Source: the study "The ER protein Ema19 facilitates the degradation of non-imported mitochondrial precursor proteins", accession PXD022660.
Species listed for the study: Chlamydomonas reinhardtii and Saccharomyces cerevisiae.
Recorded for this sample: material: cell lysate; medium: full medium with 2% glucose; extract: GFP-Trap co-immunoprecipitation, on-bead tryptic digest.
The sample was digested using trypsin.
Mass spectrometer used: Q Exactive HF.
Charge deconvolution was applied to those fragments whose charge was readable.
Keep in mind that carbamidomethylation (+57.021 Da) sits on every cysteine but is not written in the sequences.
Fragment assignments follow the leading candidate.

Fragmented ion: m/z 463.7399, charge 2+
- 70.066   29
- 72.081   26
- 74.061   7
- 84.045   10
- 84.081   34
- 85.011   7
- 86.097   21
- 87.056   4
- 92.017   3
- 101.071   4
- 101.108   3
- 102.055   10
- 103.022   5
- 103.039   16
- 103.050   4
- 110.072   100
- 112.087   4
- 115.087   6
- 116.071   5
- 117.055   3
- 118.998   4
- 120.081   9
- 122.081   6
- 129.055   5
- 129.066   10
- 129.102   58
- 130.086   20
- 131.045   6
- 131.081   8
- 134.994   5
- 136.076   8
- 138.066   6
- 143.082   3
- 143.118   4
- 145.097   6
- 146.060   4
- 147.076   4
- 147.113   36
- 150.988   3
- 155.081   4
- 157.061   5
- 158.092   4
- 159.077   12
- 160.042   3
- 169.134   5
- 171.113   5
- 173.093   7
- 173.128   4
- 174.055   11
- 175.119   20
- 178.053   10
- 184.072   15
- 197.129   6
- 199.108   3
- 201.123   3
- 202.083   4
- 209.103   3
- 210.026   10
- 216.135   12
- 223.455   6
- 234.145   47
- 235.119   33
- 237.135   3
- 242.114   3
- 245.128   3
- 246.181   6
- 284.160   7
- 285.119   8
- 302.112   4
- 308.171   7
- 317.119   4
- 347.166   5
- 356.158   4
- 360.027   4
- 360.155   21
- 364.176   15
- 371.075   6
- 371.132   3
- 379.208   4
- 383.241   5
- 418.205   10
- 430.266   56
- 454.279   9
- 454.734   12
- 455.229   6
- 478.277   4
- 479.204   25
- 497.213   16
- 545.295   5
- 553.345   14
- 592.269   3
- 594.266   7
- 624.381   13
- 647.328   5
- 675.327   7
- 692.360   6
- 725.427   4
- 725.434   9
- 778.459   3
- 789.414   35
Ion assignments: 70.066 -> imm P; 72.081 -> imm V; 84.081 -> imm K-NH3; 101.108 -> imm K; 110.072 -> imm H; 120.081 -> imm F; 129.102 -> y1-H2O+; 130.086 -> y1-NH3+; 147.113 -> y1+; 169.134 -> int. PV-CO; 197.129 -> int. PV; 216.135 -> y2-H2O+; 234.145 -> y2+; 235.119 -> b2+; 245.128 -> int. PF; 284.160 -> int. PVS; 360.155 -> int. PFD; 364.176 -> b3-H2O+; 430.266 -> y4+; 454.734 -> prec-H2O++; 455.229 -> prec-NH3++; 479.204 -> b4-H2O+; 497.213 -> b4+; 545.295 -> y5+; 594.266 -> b5+; 675.327 -> b6-H2O+; 692.360 -> y6+; 789.414 -> y7+
Proposed sequence: HPFDPVSK
Confidence: very high
Calculated mass: 925.4658 Da | Intensity explained: 58% | Observed mass: 925.465 Da | Cleavage: one end was not made by the enzyme